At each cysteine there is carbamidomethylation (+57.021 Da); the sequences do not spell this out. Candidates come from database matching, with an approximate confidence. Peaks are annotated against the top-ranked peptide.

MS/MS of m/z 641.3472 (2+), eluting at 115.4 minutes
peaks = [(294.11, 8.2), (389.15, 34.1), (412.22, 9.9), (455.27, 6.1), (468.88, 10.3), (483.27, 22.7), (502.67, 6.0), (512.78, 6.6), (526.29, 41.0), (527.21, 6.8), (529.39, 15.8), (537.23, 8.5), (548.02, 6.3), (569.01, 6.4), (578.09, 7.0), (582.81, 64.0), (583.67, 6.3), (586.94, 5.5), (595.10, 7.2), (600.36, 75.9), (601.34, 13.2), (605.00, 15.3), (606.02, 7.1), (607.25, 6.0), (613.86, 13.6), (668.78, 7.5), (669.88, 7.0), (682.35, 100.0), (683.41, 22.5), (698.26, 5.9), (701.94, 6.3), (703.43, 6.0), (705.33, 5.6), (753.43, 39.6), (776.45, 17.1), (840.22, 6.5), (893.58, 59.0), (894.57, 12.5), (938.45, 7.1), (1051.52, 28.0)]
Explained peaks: y(5) (529.39), y(6) +A (600.36), y(9) +PPV (893.58), b(3) +DIC (389.15), b(6) +PPV (682.35), b(7) +A (753.43), b(9) +GQ (938.45), b(10) +L (1051.52), y(4)-NH3 (455.27), y(6) 13C (601.34), b(6) 13C (683.41), y(9) 13C (894.57)
Candidate: DICPPVAGQLLV, 0.99
Calculated monoisotopic mass: 1280.6799 Da
Mass error: -0.0 ppm
Bonds covered: 5 of 11
Protein match: Putative alanine aminotransferase (alt1, Q10334)
Species: Schizosaccharomyces pombe
Stretches of unproven order: D1-C3, P4-V6, G8-Q9, L11-V12

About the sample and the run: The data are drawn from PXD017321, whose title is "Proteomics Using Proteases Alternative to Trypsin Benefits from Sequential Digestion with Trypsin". Sample organism: Schizosaccharomyces pombe OY26. Fragmentation was carried out by CID, with LTQ Orbitrap Elite as the instrument. Fragment tolerance: 0.5 m/z.